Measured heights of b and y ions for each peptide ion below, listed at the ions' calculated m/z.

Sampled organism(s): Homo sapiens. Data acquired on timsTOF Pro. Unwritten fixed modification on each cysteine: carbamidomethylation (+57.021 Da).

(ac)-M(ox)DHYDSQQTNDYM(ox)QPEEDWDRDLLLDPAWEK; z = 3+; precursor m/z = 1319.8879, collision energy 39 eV
442.139	87	b3
533.272	84	y4
605.202	27	b4
630.325	93	y5
678.370	100	y11²⁺
720.229	79	b5
745.352	46	y6
828.923	91	y13²⁺
971.520	84	y8
1164.426	60	b9
1283.084	80	y20²⁺
1664.670	66	b26²⁺

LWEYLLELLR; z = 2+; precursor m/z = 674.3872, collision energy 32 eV
288.203	100	y2
300.171	53	b2
643.414	68	y5
919.561	59	y7
1048.604	56	y8

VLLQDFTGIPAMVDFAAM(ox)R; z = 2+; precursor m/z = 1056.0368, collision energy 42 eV
817.445	63	b7
874.467	89	b8
956.433	71	y8
987.551	100	b9
1124.523	44	y10
1395.676	21	y13

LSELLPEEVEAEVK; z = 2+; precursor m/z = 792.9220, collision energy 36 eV
330.166	23	b3
375.224	38	y3
443.250	18	b4
446.261	43	y4
556.334	78	b5
575.304	36	y5
653.387	21	b6
674.372	26	y6
803.415	78	y7
911.472	15	b8
1029.510	100	y9
1142.594	41	y10

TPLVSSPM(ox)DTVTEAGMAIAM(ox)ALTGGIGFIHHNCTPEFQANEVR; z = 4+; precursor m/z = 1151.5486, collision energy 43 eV
312.192	50	b3
411.260	100	b4
498.292	81	b5
588.310	53	y5
716.369	55	y6
1089.532	30	y9
1113.529	62	y19²⁺

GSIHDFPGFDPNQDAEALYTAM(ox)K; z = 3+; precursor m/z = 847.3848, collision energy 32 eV
294.148	31	y2
315.152	54	y5²⁺
365.185	30	y3
377.680	36	b7²⁺
395.204	46	b4
406.190	25	b8²⁺
466.233	100	y4
479.725	40	b9²⁺
510.231	48	b5
537.238	94	b10²⁺
585.764	53	b11²⁺
628.795	60	y11²⁺
629.296	91	y5
642.786	43	b12²⁺
657.299	76	b6
685.816	38	y12²⁺
706.815	79	b13²⁺
734.343	75	y13²⁺
742.380	48	y6
754.352	31	b7
764.329	49	b14²⁺
791.856	49	y14²⁺
799.847	44	b15²⁺
811.373	31	b8
813.417	72	y7
864.368	48	b16²⁺
865.391	22	y15²⁺
893.901	43	y16²⁺
899.887	48	b17²⁺
942.428	60	y17²⁺
942.460	25	y8
956.429	48	b18²⁺
958.442	35	b9
1013.497	53	y9
1015.962	47	y18²⁺
1037.961	54	b19²⁺
1073.469	49	b10
1073.475	40	y19²⁺
1088.484	20	b20²⁺
1124.003	27	b21²⁺
1128.524	19	y10
1256.583	12	y11
1284.564	49	b12
1467.678	22	y13